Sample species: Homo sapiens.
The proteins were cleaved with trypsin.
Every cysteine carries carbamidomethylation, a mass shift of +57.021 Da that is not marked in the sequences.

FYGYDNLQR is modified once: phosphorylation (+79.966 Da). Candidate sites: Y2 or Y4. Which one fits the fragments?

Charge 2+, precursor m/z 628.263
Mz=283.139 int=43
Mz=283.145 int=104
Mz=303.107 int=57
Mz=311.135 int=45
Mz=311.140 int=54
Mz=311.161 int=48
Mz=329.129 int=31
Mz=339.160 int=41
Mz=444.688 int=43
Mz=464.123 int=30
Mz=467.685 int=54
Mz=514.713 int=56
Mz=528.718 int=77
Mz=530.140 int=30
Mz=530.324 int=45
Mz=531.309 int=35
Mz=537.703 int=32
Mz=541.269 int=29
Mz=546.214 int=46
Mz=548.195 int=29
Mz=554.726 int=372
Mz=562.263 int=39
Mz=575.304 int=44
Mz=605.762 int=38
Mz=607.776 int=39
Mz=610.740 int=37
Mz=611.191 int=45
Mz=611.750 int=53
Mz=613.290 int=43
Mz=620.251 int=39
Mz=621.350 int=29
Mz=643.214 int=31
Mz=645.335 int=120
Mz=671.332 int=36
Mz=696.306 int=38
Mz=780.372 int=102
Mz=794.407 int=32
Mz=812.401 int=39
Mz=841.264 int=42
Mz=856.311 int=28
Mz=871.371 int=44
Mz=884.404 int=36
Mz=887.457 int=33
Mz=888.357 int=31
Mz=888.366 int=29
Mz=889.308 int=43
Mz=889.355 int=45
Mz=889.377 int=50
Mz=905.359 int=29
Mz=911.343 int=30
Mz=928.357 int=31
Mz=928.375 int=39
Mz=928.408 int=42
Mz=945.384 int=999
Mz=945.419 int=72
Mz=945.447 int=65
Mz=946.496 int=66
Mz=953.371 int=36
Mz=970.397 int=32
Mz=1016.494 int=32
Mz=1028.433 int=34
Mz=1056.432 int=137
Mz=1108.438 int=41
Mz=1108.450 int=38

The answer is Y4, corresponding to FYGY[Phospho]DNLQR. The site that agrees with b2+ at 311.140, y6++ at 444.688 and y7+ at 945.384 is Y4 and not Y2.

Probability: 0.99
Assignments: {"645.335": "y5+", "888.357": "y6+", "444.688": "y6++", "945.384": "y7+", "1108.450": "y8+", "554.726": "y8++", "311.140": "b2+", "611.191": "b4+", "928.357": "y7-NH3+", "546.214": "y8-NH3++", "283.145": "a2+", "464.123": "int(YGY[Phospho])"}